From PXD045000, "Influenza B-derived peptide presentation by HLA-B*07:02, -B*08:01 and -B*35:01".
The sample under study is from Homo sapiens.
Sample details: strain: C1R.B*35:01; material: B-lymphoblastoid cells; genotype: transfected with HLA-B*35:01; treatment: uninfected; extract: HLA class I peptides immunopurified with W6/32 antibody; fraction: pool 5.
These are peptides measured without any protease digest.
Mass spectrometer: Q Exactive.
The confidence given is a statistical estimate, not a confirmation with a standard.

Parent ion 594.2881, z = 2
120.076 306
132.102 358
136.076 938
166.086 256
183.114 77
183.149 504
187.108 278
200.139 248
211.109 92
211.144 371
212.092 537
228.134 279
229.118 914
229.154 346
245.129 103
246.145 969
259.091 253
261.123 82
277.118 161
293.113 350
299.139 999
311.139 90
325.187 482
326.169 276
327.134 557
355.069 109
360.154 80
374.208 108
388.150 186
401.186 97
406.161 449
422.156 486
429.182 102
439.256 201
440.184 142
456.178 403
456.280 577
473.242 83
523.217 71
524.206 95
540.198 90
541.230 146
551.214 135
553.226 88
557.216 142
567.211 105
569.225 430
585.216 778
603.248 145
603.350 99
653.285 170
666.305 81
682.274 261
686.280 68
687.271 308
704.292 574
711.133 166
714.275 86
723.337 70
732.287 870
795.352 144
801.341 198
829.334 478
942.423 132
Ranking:
- YYEEFPINL | 0.99
Monoisotopic mass: 1186.5546 Da; Explained intensity: 71%; Bonds covered: 7 of 8; From protein: N-acetylgalactosamine-6-sulfatase (GALNS, P34059); Species: Homo sapiens
Assigned peaks: a2 at 299.139; y2 at 246.145; imm Y at 136.076; y2-17 at 229.118; b5 at 732.287; b4 at 585.216; y4 at 456.280; a5 at 704.292; b2 at 327.134; internal-PI-28 at 183.149; internal-YEE at 422.156; internal-PIN at 325.187; b6 at 829.334; internal-EEF at 406.161; internal-YEEF at 569.225; b3 at 456.178; internal-PI at 211.144; y1 at 132.102; internal-YE at 293.113; y2-18 at 228.134; internal-EE at 259.091; y4-17 at 439.256; a6 at 801.341; internal-EEF-18 at 388.150; internal-EF at 277.118; b7 at 942.423; b4-18 at 567.211; internal-FP at 245.129; y5 at 603.350; b5-18 at 714.275